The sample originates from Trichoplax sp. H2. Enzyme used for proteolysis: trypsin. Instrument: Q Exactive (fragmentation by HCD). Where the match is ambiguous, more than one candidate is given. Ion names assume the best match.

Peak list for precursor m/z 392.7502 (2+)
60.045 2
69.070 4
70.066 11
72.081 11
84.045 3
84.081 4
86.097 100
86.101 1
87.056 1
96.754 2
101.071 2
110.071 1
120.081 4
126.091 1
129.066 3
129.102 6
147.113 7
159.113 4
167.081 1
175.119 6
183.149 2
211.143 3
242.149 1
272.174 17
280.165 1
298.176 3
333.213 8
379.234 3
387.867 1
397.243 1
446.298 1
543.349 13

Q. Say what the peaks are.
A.
ion	m/z
y1 +K	147.113
y3 +SV	333.213
y4 +I	446.298
y5 +P	543.349
b2 +AG	129.066
b3 +I	242.149
y1-H2O	129.102
a2	101.071
int(IP-CO)	183.149
int(IP)	211.143
int(PIS-H2O)	280.165
int(PIS)	298.176
int(PISV)	397.243
immonium S	60.045
immonium P	70.066
immonium V	72.081
immonium K-NH3	84.081
immonium L/I	86.097

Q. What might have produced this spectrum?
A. AGIPISVK
Probability: 0.99

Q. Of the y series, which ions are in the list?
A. y1, y3, y4 and y5.

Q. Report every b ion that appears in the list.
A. b2 and b3.

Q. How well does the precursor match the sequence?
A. The m/z calculates to 392.7500, so the error is +0.5 ppm.

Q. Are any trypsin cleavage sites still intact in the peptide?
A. None.